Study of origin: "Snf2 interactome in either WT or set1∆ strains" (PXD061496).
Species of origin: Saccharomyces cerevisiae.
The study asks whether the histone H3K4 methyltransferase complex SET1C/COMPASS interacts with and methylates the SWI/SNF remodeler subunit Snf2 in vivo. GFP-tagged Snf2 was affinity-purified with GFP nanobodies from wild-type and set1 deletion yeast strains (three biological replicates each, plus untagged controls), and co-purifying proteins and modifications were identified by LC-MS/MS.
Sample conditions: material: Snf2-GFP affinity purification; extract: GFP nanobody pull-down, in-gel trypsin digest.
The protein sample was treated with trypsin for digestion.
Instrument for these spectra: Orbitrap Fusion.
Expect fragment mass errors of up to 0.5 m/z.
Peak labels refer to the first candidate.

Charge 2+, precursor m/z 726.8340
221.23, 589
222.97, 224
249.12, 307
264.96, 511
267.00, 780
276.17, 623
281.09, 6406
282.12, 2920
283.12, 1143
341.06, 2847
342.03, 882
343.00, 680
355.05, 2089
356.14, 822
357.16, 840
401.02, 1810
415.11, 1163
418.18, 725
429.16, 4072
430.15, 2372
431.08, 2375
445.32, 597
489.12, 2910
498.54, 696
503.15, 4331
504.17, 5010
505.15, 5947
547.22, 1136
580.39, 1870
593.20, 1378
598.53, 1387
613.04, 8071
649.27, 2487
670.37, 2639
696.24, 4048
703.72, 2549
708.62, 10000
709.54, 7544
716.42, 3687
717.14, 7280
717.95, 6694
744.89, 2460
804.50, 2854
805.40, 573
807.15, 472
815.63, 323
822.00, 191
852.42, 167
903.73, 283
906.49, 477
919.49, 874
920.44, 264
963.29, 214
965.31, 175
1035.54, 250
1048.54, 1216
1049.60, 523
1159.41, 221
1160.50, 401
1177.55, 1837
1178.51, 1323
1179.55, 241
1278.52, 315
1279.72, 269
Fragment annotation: 418.18 -> y3, 547.22 -> y4, 804.50 -> y6, 919.49 -> y7, 1048.54 -> y8, 1177.55 -> y9, 276.17 -> b2, 649.27 -> b5, 906.49 -> b7, 1035.54 -> b8, 1278.52 -> b10, 1159.41 -> y9-18, 1160.50 -> y9-17, 580.39 -> y9-18(2+), 805.40 -> y6 iso1, 920.44 -> y7 iso1, 1049.60 -> y8 iso1, 1178.51 -> y9 iso1
Best hit: FKEEDEKES[Formyl]QR
Probability: 40%
Other contenders: none